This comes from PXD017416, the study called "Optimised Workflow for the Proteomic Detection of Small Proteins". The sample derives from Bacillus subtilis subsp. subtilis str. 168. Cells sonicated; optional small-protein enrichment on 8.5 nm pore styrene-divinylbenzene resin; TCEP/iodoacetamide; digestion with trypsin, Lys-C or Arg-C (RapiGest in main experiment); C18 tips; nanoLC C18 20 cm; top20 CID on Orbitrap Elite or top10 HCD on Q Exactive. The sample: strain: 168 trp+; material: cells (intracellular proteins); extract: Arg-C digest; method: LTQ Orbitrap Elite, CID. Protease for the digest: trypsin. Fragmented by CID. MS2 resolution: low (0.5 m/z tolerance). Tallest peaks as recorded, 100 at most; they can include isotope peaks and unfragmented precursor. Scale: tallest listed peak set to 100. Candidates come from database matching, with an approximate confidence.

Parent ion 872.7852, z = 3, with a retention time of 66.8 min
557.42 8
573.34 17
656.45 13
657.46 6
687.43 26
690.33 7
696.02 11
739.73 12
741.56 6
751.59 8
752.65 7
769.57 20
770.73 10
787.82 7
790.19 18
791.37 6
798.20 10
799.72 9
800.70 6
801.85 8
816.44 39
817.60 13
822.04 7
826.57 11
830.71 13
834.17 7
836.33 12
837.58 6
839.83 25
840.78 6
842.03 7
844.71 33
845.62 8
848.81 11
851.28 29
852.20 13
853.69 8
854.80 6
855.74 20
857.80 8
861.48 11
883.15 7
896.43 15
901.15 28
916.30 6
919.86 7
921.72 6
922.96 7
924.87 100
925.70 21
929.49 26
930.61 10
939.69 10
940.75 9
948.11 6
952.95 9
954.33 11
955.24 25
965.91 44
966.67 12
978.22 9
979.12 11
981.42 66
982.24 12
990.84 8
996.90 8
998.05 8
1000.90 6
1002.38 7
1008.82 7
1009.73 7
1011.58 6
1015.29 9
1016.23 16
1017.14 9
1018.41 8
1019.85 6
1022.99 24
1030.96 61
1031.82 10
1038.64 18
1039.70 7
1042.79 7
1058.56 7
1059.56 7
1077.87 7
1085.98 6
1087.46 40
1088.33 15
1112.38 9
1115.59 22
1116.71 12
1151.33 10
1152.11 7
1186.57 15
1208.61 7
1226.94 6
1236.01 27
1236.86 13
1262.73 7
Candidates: {"SDLQLVLGLVTSKFGELENPDDVK": 0.99}
Modifications: none | Chemical formula: C116H190N28O40 | Calculated mass: 2615.3694 Da | Explained intensity: 50% | Cleavages seen: 16 of 23 | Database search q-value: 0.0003 | Neutral mass: 2615.334 Da
Ion assignments: 557.42 is b5, 573.34 is y5, 656.45 is b6, 657.46 is b6 isotope, 687.43 is y6, 696.02 is y12++, 751.59 is b14++, 769.57 is b7, 770.73 is b7 isotope, 790.19 is y14++, 816.44 is y7, 817.60 is y7 isotope, 826.57 is b8, 844.71 is b16++, 901.15 is b17++, 924.87 is y17++, 929.49 is y8, 930.61 is y8 isotope, 939.69 is b9, 965.91 is b18++, 981.42 is y18++, 1030.96 is y19++, 1038.64 is b10, 1039.70 is b10 isotope, 1058.56 is y9, 1087.46 is y20++, 1115.59 is y10, 1116.71 is y10 isotope, 1151.33 is y21++, 1262.73 is y11